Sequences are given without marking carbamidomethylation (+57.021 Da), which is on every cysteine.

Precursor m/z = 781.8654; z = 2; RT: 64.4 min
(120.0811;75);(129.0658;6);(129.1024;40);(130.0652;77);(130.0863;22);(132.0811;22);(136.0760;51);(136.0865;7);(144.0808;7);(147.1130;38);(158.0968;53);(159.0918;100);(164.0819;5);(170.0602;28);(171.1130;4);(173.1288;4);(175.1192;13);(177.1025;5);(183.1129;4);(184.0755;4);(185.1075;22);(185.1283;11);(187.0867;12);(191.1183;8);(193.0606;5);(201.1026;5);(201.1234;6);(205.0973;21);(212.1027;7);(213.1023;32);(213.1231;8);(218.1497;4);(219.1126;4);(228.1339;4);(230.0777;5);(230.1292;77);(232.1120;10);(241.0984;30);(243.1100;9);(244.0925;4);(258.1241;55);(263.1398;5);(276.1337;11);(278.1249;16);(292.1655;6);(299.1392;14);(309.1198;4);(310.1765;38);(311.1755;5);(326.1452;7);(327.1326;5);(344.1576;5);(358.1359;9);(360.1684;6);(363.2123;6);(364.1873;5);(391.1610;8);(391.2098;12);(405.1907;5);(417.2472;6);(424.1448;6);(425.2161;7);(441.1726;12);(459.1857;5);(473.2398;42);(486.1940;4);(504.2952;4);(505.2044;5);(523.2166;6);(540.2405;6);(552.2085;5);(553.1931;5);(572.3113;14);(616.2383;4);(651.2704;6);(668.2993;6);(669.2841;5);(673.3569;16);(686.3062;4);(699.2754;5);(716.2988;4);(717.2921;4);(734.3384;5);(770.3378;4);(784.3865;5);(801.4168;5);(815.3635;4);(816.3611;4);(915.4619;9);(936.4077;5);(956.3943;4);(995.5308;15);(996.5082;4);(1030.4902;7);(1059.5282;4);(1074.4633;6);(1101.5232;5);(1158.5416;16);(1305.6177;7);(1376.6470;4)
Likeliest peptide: WAFGADNQTVYYK - 99%
Modifications: none
Elemental formula: C74H99N17O21
Monoisotopic mass: 1561.7201 Da
Precursor mass error: -2.5 ppm
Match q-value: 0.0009
Neutral mass: 1561.716 Da
Stretches of unproven order: none
Peak labels: y1 = 147.1130 | y2 = 310.1765 | y3 = 473.2398 | y4 = 572.3113 | y5 = 673.3569 | y6 = 801.4168 | y7 = 915.4619 | y8 = 1030.4902 | y9 = 1101.5232 | y10 = 1158.5416 | y11 = 1305.6177 | y12 = 1376.6470 | b2 = 258.1241 | b3 = 405.1907 | y1-H2O = 129.1024 | y1-NH3 = 130.0863 | y2-H2O = 292.1655 | y6-NH3 = 784.3865 | a2 = 230.1292 | internal-GA = 129.0658 | internal-TV-CO = 173.1288 | internal-FG-CO = 177.1025 | internal-TV-H2O = 183.1129 | internal-AF-CO = 191.1183 | internal-TV = 201.1234 | internal-FG = 205.0973 | internal-AF = 219.1126 | internal-DN = 230.0777 | internal-NQ = 243.1100 | internal-GAD = 244.0925 | internal-VY = 263.1398 | internal-AFG = 276.1337 | internal-YY-CO = 299.1392 | internal-NQT-H2O = 326.1452 | internal-YY = 327.1326 | internal-NQT = 344.1576 | internal-DNQ = 358.1359 | internal-TVY = 364.1873 | internal-FGAD = 391.1610 | internal-DNQT = 459.1857 | Imm-F = 120.0811 | Imm-Y = 136.0760 | Imm-W = 159.0918

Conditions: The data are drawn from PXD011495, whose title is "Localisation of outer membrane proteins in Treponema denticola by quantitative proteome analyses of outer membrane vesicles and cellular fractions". The sample comes from Treponema denticola ATCC 35405. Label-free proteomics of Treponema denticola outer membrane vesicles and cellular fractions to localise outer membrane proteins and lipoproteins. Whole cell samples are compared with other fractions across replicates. SDS-PAGE for 6 min, in-gel trypsin digestion, Orbitrap (Q Exactive) LC-MS/MS, label-free quantification with MaxQuant. Sample details: strain: ATCC 35405. Digest: trypsin. Acquisition: HCD on Q Exactive.